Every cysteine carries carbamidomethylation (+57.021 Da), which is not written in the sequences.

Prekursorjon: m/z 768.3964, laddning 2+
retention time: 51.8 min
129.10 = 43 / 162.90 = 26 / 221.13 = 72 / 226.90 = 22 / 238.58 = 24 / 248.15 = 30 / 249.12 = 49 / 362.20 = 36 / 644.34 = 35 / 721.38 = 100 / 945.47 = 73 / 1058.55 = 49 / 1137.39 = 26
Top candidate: TFTQISHPYVNTK
Certainty: 0.90
Mods: none | Chemical formula: C70H106N18O21 | Calculated monoisotopic mass: 1534.7780 Da | Precursor error: +0.2 ppm | Matched intensity: 83% | Neutral mass: 1534.778 Da | Order not shown by the fragments: T1-F2, T3-Q4, S6-H7, P8-V10, T12-K13
Identified fragments:
ion	m/z
y2 +TK	248.15
y3 +N	362.20
y6 +PYV	721.38
y8 +SH	945.47
y9 +I	1058.55
y11++ +TQ	644.34
b2 +TF	249.12
y1-H2O	129.10
a2	221.13

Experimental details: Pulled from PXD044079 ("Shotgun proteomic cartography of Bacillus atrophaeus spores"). Sample source (organism): Bacillus atrophaeus ATCC 9372. Conditions of this sample: strain: ATCC 9372; material: spores; extract: SDS-PAGE single band, trypsin digest. Protein cleavage by trypsin. MS used: Q Exactive HF.